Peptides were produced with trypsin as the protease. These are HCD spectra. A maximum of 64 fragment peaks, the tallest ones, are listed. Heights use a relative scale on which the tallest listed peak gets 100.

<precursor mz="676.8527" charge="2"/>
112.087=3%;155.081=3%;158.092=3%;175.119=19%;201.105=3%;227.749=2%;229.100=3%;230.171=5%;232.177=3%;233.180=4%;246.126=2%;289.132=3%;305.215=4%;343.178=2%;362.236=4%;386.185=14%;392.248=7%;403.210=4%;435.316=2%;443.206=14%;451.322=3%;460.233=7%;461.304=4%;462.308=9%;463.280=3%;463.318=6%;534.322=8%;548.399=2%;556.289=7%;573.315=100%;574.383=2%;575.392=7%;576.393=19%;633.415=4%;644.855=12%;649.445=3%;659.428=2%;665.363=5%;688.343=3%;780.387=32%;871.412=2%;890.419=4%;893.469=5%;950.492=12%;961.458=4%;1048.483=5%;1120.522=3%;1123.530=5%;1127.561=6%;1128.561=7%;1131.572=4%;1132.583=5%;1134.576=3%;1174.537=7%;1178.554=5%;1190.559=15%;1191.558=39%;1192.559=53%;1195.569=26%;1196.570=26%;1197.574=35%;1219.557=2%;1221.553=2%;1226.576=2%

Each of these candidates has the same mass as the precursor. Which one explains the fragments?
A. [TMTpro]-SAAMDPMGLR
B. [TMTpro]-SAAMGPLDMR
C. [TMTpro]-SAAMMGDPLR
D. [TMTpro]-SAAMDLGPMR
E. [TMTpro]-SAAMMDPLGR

Option D.

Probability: 99%
Peak labels: immonium R-NH3 (112.087); int GP (155.081); y1-NH3 (158.092); y1 (175.119); int PM-CO (201.105); int PM (229.100); y2-NH3 (289.132); tag ion (305.215); y3-NH3 (386.185); b1 (392.248); y3 (403.210); y4-NH3 (443.206); y4 (460.233); b2 (463.280); b3 (534.322); y5-NH3 (556.289); y5 (573.315); b4 (665.363); y6 (688.343); b5 (780.387); y8 (890.419); b6 (893.469); b7 (950.492); y9 (961.458)